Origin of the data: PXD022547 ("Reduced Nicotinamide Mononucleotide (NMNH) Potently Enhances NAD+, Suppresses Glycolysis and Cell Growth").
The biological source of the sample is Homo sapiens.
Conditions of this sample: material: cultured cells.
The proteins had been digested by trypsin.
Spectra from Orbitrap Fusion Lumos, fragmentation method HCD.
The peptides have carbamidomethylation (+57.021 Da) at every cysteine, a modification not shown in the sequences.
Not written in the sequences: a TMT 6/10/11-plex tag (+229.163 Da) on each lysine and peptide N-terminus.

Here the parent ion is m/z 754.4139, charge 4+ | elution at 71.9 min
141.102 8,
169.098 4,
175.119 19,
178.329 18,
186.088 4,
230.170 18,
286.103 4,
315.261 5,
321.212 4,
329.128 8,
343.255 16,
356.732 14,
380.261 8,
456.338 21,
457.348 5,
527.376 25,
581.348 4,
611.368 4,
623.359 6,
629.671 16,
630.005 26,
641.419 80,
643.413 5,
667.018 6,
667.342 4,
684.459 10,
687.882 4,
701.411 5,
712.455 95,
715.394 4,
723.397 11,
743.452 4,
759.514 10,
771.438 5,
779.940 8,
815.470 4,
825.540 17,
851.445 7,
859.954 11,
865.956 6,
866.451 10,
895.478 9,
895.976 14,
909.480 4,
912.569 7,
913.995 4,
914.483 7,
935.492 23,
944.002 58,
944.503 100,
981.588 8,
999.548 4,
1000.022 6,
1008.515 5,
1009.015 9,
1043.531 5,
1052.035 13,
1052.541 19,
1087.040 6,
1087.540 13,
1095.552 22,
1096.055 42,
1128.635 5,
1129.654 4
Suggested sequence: IIANALSSEPACLAEIEEDKARR - confident
Molecular formula: C123[13C]8H222N34[15N]2O42S
Theoretical neutral mass: 3013.6272 Da
Error: -0.2 ppm
Matched intensity: 85%
Protein: DNA-dependent protein kinase catalytic subunit (PRKDC, P78527)
Taxon: Homo sapiens
Neutral mass: 3013.626 Da
Labelled peaks: 175.119 y1, 759.514 y4, 380.261 y4^2, 623.359 y8^2, 687.882 y9^2, 723.397 y10^2, 779.940 y11^2, 859.954 y12^2, 895.478 y13^2, 944.002 y14^2, 629.671 y14^3, 1008.515 y15^2, 1052.035 y16^2, 1095.552 y17^2, 343.255 b1, 456.338 b2, 527.376 b3, 641.419 b4, 712.455 b5, 825.540 b6, 912.569 b7, 1128.635 b9, 851.445 y12-NH3^2, 935.492 y14-NH3^2, 1043.531 y16-NH3^2, 1087.040 y17-NH3^2, 981.588 b8-H2O, 315.261 a1, 684.459 a5, 141.102 internal PA-CO, 169.098 internal PA, 186.088 internal AN, 329.128 internal PAC, 230.170 tag ion, 630.005 y14^3 iso1, 895.976 y13^2 iso1, 944.503 y14^2 iso1, 1009.015 y15^2 iso1, 1052.541 y16^2 iso1, 1087.540 y17-NH3^2 iso1, 1096.055 y17^2 iso1